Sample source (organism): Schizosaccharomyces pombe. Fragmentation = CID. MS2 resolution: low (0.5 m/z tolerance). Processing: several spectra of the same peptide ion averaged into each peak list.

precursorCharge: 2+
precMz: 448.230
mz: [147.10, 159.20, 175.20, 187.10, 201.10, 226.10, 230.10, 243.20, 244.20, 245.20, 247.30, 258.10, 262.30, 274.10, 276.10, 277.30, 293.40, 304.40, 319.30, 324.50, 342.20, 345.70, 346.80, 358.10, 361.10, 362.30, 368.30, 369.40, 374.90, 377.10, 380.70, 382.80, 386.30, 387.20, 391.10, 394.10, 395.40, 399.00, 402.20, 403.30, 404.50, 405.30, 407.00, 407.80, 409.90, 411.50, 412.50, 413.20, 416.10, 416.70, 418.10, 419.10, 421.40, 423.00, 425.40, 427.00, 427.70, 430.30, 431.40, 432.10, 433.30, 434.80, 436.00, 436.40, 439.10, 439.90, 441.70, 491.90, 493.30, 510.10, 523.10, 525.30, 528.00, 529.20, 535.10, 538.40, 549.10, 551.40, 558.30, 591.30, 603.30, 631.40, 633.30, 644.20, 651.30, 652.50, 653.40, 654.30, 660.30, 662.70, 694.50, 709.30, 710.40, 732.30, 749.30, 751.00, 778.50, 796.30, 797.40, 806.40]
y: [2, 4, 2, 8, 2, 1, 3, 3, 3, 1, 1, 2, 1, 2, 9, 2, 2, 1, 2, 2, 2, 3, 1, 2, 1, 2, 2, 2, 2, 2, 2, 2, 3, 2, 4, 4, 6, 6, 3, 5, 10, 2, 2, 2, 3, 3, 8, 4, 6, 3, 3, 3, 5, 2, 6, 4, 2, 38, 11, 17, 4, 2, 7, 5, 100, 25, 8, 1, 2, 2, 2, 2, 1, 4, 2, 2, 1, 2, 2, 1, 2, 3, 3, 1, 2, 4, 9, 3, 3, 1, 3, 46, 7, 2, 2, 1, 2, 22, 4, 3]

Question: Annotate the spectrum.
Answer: 147.10 (y1), 276.10 (y2), 709.30 (y6), 796.30 (y7), 187.10 (b2), 358.10 (b4), 749.30 (b7), 732.30 (b7-NH3), 710.40 (y6 M+1), 797.40 (y7 M+1)

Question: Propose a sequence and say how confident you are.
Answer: VSGNVYEK (0.99)

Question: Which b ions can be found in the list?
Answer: b2, b4 and b7.